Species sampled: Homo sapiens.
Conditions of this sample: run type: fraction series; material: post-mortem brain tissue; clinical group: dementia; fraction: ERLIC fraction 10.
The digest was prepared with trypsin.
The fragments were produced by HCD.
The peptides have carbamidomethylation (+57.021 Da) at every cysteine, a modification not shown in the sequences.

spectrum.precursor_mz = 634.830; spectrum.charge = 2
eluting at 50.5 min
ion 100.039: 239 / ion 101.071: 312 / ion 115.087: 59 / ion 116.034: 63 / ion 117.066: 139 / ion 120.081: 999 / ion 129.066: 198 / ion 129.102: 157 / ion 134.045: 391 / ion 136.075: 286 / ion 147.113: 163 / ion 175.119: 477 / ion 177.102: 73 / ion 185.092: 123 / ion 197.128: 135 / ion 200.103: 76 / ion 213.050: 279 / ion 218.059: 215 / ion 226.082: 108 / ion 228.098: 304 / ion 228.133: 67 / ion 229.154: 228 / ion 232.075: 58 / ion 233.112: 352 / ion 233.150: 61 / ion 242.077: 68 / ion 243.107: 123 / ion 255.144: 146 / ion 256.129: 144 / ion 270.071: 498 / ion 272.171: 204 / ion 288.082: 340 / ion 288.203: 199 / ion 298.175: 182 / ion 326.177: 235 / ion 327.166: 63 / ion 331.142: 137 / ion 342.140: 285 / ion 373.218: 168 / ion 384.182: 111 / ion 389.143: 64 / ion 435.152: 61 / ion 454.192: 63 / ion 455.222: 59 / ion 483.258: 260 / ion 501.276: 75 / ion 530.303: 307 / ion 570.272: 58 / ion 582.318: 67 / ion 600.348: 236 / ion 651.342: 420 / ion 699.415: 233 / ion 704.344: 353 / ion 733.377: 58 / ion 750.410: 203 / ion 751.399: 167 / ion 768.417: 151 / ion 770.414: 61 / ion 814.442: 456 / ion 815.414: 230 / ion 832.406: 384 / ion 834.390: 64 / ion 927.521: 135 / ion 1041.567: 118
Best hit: (+42.01)-GQNLDVVQTPR
Estimated probability: 90%
Modifications: acetylation on the N-terminus
Formula: C53H89N17O19
Bond coverage: 10 of 10
Source protein: Plexin-B1 (PLXNB1, O43157)
Measured neutral mass: 1267.645 Da
Residues the ladder does not order: none
Explained peaks: 175.119 -> y1+, 272.171 -> y2+, 373.218 -> y3+, 501.276 -> y4+, 600.348 -> y5+, 699.415 -> y6+, 814.442 -> y7+, 927.521 -> y8+, 1041.567 -> y9+, 100.039 -> b1+, 228.098 -> b2+, 342.140 -> b3+, 455.222 -> b4+, 255.144 -> y2-NH3+, 200.103 -> a2+, 327.166 -> QTP internal, 101.071 -> imm(Q)